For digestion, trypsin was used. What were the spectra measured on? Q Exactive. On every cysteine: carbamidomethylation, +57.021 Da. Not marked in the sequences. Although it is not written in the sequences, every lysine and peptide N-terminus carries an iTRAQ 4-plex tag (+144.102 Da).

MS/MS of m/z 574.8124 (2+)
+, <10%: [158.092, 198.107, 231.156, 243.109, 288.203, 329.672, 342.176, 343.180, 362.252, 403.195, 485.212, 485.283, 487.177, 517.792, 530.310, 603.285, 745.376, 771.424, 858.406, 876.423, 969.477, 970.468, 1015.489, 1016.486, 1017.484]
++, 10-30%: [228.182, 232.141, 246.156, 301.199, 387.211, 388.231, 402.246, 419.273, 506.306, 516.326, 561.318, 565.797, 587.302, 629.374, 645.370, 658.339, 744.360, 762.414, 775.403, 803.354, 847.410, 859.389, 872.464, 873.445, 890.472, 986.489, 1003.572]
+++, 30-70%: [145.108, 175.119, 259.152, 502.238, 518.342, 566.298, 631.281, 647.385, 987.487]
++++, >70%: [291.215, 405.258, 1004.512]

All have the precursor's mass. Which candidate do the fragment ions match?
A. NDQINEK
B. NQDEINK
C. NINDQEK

B

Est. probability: 99%
Peak assignments: y1 291.215 | y2 405.258 | intact tag 145.108 | b3 502.238 | y4 647.385 | b4 631.281 | b1 259.152 | y3 518.342 | precursor-17(2+) 566.298 | y5 762.414 | y4-18 629.374 | y6 890.472 | b5 744.360 | y2-17 388.231 | b2 387.211 | y6-17 873.445 | y6-18 872.464 | b3-17 485.212 | a1 231.156 | b6 858.406 | a4 603.285